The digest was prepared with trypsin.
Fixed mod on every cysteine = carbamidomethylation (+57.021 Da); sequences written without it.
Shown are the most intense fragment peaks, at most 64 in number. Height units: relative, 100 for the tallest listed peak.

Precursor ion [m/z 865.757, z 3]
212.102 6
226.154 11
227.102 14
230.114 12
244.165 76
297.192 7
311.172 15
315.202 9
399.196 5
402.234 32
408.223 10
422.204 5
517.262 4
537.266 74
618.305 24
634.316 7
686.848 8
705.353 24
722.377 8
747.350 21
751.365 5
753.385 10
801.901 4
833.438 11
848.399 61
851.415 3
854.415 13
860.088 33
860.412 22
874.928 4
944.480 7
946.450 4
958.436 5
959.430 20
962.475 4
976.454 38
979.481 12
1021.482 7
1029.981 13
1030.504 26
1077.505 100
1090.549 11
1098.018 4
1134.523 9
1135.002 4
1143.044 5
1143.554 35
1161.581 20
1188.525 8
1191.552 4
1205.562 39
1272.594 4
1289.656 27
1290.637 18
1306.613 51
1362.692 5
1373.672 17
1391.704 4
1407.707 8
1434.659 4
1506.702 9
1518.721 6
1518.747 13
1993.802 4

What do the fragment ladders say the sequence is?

The precursor at m/z 865.757 with charge 3+ has a neutral mass of 2594.249 Da.

y series from the C-terminal end, starting value H2O + H+ (19.018):
y2 244.165: +225.147 = a gap that may be K + P (this step gives no order)
y3 315.202: +71.037 = A
y4 402.234: +87.032 = S
y5 517.262: +115.028 = D
y6 618.305: +101.043 = T
y7 747.350: +129.045 = E
y8 848.399: +101.049 = T
y9 976.454: +128.055 = Q
y10 1077.505: +101.051 = T
y11 1205.562: +128.057 = Q
y12 1306.613: +101.051 = T
y13 1434.659: +128.046 = Q
Last y ion to whole peptide (MH+): 1160.60 = a gap (residues unknown)

Here is the b series, read from the N-terminus and starting from a proton (1.007):
b ion 311.172: +310.165 = a gap (residues unknown)
b ion 408.223: +97.051 = P
b ion 537.266: +129.043 = E
b ion 634.316: +97.050 = P
b ion 705.353: +71.037 = A
b ion 833.438: +128.085 = K
b ion 962.475: +129.037 = E
b ion 1090.549: +128.074 = Q
b ion 1161.581: +71.032 = A
b ion 1289.656: +128.075 = Q
b ion 1518.747: +229.091 = a gap that may be Q + T (this step gives no order)

These steps get as far as <310.165>PEPAKEQAQTQTQTETDSA<225.147>, leaving the gaps open.

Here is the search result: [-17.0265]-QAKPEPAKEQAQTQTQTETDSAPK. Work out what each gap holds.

[-17.0265]-QAK accounts for the 310.165 gap (calc. 310.164).
PK accounts for the 225.147 gap (calc. 225.148).
The peptide's calculated mass is 2594.246 Da.

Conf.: 99%
Identified fragments: 212.10 (int. QT-H2O), 226.15 (y_2-H2O), 227.10 (int. PE), 230.11 (int. QT), 244.17 (y_2), 297.19 (y_3-H2O), 311.17 (b_3), 315.20 (y_3), 402.23 (y_4), 408.22 (b_4), 517.26 (y_5), 537.27 (b_5), 618.31 (y_6), 634.32 (b_6), 686.85 (b_13-H2O^2), 705.35 (b_7), 747.35 (y_7), 751.37 (b_14-NH3^2), 801.90 (b_15-NH3^2), 833.44 (b_8), 848.40 (y_8), 860.09 (prec-NH3^3), 944.48 (b_9-H2O), 958.44 (y_9-H2O), 959.43 (y_9-NH3), 962.48 (b_9), 976.45 (y_9), 1021.48 (y_19-NH3^2), 1029.98 (y_19^2), 1077.51 (y_10), 1090.55 (b_10), 1134.52 (y_21-NH3^2), 1143.04 (y_21^2), 1161.58 (b_11), 1188.53 (y_11-NH3), 1205.56 (y_11), 1289.66 (b_12), 1306.61 (y_12), 1373.67 (b_13-NH3), 1434.66 (y_13), 1518.75 (b_14)